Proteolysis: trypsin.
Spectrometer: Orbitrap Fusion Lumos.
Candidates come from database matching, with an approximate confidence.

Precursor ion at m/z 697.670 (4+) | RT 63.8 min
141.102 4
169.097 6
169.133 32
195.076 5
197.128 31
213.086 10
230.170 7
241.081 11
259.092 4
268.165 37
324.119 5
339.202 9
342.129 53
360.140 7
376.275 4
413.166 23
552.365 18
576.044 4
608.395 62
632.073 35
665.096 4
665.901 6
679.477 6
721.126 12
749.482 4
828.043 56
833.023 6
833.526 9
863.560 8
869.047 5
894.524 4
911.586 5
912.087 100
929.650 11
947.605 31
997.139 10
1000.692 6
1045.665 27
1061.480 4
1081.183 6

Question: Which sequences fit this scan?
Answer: [+42.0106]-SETAPVAPVAPAPAEK[+229.1629]APVK[+229.1629]K[+229.1629] (confidence 0.99)

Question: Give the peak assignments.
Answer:
y11^2	912.087
y11^3	608.395
y9^2	828.043
b3-H2O	342.129
int APV	268.165
y12^3	632.073
int PV-CO	169.133
int PV	197.128
y12^2	947.605
y14^2	1045.665
b4-H2O	413.166
y9^3	552.365
y15^3	721.126
b2-H2O	241.081
y4	929.650
y13^2	997.139
int APVA	339.202
y10^2	863.560
tag ion	230.170
b3	360.140
y6^2	679.477
int AP	169.097
y15^2	1081.183
y5	1000.692
y1	376.275
y13^3	665.096
int AP-CO	141.102
y10^3	576.044
b2	259.092

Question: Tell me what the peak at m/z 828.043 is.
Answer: The signal at m/z 828.043 corresponds to y9^2, namely the last 9 residues (PAEKAPVKK), charge 2+.